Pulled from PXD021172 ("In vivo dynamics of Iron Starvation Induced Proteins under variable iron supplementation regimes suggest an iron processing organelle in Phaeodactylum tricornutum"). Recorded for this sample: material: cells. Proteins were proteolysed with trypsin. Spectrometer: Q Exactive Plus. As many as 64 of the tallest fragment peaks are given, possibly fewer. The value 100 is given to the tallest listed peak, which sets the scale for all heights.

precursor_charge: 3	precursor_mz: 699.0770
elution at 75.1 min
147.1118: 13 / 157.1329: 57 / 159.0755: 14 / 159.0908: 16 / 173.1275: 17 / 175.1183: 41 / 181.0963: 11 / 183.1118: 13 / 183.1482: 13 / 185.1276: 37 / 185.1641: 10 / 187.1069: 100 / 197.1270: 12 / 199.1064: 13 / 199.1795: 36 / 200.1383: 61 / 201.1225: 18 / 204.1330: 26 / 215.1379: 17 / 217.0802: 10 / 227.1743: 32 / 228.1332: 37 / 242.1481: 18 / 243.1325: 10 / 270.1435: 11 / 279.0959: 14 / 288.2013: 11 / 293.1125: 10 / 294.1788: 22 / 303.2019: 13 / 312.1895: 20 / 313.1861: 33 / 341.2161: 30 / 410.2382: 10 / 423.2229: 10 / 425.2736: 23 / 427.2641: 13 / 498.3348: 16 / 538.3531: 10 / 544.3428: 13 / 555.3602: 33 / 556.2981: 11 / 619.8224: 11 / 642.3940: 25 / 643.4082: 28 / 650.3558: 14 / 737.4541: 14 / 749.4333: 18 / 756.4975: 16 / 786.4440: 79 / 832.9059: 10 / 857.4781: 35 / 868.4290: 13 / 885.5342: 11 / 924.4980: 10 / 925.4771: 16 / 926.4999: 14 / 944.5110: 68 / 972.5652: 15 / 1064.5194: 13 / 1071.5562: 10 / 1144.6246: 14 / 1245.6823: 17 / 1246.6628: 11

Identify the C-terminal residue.
R, arginine.

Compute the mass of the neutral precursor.
Mass (neutral) 2094.209 Da, computed as (m/z − 1.00728) × 3.

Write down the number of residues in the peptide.
21 residues.

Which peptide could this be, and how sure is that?
ALQPTILLTSLSASGSGPILR (very strong)

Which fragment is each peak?
786.4440 -> y8, 944.5110 -> y10, 157.1329 -> a2, 175.1183 -> y1, 185.1276 -> b2, 857.4781 -> y9, 313.1861 -> b3, 555.3602 -> y5, 642.3940 -> y6, 425.2736 -> int PTIL, 294.1788 -> int PTI-18, 312.1895 -> int PTI, 1245.6823 -> y13, 498.3348 -> y4, 926.4999 -> y10-18, 1144.6246 -> y12, 737.4541 -> b7, 288.2013 -> y2, 410.2382 -> b4

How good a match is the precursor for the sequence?
From the calculated m/z, 699.0756, an error of +2.1 ppm follows.

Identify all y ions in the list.
y1, y2, y4, y5, y6, y8, y9, y10, y12 and y13.

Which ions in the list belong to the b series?
b2, b3, b4 and b7.

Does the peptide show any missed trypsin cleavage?
No, none.